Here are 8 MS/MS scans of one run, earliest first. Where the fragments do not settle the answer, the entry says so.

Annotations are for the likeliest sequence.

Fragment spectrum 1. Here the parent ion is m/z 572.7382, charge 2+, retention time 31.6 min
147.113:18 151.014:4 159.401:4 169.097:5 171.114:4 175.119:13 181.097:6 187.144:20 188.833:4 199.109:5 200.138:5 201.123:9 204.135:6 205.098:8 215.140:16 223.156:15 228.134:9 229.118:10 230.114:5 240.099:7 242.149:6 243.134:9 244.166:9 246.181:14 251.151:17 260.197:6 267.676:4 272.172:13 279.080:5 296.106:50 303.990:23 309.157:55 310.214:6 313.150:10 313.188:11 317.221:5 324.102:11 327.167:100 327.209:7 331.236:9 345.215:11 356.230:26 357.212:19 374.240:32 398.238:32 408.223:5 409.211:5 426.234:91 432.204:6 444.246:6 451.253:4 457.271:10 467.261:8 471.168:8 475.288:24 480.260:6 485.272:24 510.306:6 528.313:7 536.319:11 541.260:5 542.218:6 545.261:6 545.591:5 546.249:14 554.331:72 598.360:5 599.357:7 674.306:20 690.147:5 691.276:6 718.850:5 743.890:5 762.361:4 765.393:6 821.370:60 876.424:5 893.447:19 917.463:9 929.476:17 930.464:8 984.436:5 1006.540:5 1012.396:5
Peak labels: y1 = 175.119, y2 = 272.172, y3 = 432.204, y4 = 546.249, y5 = 674.306, y6 = 821.370, y7 = 984.436, b2 = 324.102, b3 = 471.168, a2 = 296.106
Possible identities: {"C[+57.0215]YFQNC[+57.0215]PR": "99%"}

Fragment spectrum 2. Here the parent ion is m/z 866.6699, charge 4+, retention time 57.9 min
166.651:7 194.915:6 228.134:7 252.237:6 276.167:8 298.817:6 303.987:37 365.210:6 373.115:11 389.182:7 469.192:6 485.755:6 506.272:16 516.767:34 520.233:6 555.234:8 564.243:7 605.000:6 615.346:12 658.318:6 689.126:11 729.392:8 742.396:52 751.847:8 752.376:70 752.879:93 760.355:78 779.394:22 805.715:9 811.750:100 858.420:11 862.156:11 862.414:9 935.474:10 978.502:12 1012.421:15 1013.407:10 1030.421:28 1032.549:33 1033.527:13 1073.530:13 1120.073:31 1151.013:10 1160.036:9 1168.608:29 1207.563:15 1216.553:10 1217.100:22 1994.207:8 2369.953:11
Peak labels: y9 = 935.474, y10 = 1032.549, y10^2+ = 516.767, y20^2+ = 978.502, y23^2+ = 1120.073, y24^2+ = 1168.608, y24^3+ = 779.394, y25^2+ = 1217.100, y25^3+ = 811.750, b10 = 1030.421, b11^2+ = 564.243, y6-17 = 615.346, b10-18 = 1012.421, b10-17 = 1013.407, b11-18^2+ = 555.234, b24-17^2+ = 1151.013, b25-17^2+ = 1207.563, prec-17^4+ = 862.156, int. PC[+57.0215]D = 373.115, prec-17^4+ isotope = 862.414
Possible identities: {"QADGKPC[+57.0215]DSAPPPADGGGRVEPASLPSSEASSLVR with an M+1 precursor": "60%", "another sequence or form": "40%"}

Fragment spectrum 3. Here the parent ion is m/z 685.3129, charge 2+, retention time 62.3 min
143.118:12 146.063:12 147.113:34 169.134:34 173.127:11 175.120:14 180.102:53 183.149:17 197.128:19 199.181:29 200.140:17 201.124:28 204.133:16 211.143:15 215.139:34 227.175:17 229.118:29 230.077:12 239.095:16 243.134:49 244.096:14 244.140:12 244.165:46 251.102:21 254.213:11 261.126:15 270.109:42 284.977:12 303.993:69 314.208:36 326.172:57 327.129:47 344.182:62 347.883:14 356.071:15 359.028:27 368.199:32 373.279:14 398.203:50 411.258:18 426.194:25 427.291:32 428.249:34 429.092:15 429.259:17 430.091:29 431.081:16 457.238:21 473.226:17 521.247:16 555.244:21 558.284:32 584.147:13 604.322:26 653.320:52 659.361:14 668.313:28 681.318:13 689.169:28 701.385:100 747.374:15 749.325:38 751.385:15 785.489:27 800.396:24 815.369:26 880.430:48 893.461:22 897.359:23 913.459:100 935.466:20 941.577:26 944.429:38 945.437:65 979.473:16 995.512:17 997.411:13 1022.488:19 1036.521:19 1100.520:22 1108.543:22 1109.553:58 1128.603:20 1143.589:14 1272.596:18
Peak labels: y1 = 175.120, y4 = 521.247, y5 = 668.313, y7 = 944.429, y9 = 1100.520, b3 = 270.109, b4 = 327.129, b5 = 426.194, b6 = 555.244, y5-64 = 604.322, y6-64 = 751.385, y7-64 = 880.430, y9-64 = 1036.521, a5 = 398.203
Possible identities: {"PGDGVEFFAQM[+15.9949]R": "80%", "another sequence or form": "20%"}

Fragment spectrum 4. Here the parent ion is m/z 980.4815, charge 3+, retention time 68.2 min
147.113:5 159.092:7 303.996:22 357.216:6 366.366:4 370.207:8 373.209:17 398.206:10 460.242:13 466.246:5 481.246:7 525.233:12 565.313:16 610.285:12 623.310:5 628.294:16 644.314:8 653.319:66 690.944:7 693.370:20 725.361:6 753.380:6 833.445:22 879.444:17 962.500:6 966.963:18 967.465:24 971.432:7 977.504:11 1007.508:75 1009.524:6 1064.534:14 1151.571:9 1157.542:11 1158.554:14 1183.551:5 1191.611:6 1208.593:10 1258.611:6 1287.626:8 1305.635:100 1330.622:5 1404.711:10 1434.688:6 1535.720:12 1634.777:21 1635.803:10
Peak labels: -
Possible identities: not identified

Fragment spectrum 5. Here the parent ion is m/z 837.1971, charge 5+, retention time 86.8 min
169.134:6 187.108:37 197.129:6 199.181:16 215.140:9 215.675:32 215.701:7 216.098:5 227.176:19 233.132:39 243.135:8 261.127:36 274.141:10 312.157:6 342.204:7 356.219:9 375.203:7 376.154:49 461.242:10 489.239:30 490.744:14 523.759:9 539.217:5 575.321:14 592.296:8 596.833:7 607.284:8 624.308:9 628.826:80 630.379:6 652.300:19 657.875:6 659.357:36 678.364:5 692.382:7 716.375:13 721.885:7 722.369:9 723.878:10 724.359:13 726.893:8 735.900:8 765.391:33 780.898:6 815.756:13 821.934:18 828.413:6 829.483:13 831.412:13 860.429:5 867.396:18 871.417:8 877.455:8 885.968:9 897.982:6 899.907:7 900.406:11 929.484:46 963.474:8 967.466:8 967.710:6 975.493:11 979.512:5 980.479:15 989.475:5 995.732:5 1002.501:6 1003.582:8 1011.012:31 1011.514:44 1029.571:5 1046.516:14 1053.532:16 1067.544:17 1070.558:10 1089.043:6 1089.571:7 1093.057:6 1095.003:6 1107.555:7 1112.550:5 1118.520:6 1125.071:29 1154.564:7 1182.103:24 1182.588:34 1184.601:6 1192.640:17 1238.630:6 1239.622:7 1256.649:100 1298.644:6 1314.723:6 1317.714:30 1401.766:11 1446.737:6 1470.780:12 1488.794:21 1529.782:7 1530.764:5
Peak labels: y9 = 1112.550, y10^2+ = 592.296, y12^2+ = 724.359, y13^2+ = 780.898, y14^2+ = 831.412, y18^2+ = 1046.516, y8-18 = 979.512, y8-17 = 980.479, y8-17^2+ = 490.744
Possible identities: {"AN[+0.9840]EPNNHTEYASIQARPPPVSEDTLTYADLDMVHLNR with an M+2 precursor": "20%", "ANEPNN[+0.9840]HTEYASIQARPPPVSEDTLTYADLDMVHLNR with an M+2 precursor": "15%", "ANEPN[+0.9840]NHTEYASIQARPPPVSEDTLTYADLDMVHLNR with an M+2 precursor": "15%", "another sequence or form": "50%"}

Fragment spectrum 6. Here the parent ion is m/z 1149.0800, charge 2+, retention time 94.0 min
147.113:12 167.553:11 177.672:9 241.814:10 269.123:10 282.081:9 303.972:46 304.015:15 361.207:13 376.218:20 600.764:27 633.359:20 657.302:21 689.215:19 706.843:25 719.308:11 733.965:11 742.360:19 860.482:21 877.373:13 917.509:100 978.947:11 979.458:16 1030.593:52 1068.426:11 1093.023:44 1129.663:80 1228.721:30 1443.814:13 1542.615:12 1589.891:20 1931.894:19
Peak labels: y1 = 147.113, y4 = 376.218, y7 = 633.359, y10 = 860.482, y11 = 917.509, y12 = 1030.593, y13 = 1129.663, y14 = 1228.721, y17 = 1589.891, b10 = 1068.426
Possible identities: {"TSDAGQM[+15.9949]FDVVVIGGGISGLSAAK with an M+1 precursor": "90%"}

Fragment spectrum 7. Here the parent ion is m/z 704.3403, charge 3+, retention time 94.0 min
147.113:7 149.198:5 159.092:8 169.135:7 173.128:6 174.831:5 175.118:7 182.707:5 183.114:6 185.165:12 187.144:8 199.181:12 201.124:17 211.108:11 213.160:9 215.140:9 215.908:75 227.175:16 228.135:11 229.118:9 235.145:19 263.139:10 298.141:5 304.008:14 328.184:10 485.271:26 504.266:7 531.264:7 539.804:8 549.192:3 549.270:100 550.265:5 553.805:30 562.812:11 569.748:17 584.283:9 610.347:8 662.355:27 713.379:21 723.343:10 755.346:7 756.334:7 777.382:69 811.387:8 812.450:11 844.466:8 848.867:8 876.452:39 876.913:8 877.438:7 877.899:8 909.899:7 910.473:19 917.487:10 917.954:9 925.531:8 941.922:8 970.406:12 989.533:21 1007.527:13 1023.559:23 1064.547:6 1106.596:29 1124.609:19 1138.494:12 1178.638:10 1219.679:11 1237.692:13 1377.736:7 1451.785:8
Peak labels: y1 = 147.113, y8 = 970.406, y10 = 1138.494, y10^2+ = 569.748, y16^2+ = 876.913, b2 = 227.175, a2 = 199.181
Possible identities: {"LLMPVLGM[+15.9949]TPADDFC[+57.0215]QGTK with an M+1 precursor": "40%", "LLMP[+15.9949]VLGMTPADDFC[+57.0215]QGTK with an M+1 precursor": "5%", "LLM[+15.9949]PVLGMTPADDFC[+57.0215]QGTK with an M+1 precursor": "5%", "another sequence or form": "50%"}

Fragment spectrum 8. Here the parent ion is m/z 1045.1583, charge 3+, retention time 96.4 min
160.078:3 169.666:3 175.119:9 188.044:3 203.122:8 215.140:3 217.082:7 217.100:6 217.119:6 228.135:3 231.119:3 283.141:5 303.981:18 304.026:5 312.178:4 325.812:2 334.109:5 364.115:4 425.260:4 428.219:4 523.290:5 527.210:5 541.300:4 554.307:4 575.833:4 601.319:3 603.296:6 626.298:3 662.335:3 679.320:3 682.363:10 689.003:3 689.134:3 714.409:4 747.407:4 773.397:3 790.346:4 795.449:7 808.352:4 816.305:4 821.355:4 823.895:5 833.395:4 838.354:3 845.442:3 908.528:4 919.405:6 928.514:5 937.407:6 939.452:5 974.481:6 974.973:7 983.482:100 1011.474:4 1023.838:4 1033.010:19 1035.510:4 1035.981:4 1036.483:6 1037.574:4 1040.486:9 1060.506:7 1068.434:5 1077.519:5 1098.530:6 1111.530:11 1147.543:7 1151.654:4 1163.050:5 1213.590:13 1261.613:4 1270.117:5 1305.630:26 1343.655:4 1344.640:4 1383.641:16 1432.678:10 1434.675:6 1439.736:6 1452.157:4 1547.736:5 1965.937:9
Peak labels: y1 = 175.119, y2 = 312.178, y3 = 425.260, y4 = 554.307, y5 = 682.363, y6 = 795.449, y7 = 908.528, y8 = 1037.574, y9^2+ = 575.833, y12 = 1439.736, y17 = 1965.937, y17^2+ = 983.482, y18^2+ = 1033.010, y19^2+ = 1098.530, y20^2+ = 1163.050, y21^2+ = 1213.590, y22^2+ = 1270.117, y23^2+ = 1343.655, b2 = 231.119, b7 = 808.352, b8 = 937.407, b9 = 1068.434, y14-18^2+ = 833.395, y17-18^2+ = 974.481, y17-17^2+ = 974.973, y22-17^2+ = 1261.613, b7-18 = 790.346, b8-18 = 919.405, a2 = 203.122, int. LT = 215.140, int. SE = 217.082, int. PGQ = 283.141, int. SEM[+15.9949] = 364.115, int. PGQED = 527.210
Possible identities: {"VMSEM[+15.9949]LTEMVPGQEDSSDLELLQELHR with an M+1 precursor": "90%", "VM[+15.9949]SEMLTEMVPGQEDSSDLELLQELHR with an M+1 precursor": "5%"}

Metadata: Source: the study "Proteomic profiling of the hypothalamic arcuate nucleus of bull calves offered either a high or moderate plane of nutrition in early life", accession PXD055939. Sample organism: Bos taurus. The protein sample was treated with trypsin for digestion. The instrument was Q Exactive HF, and the fragmentation method was HCD.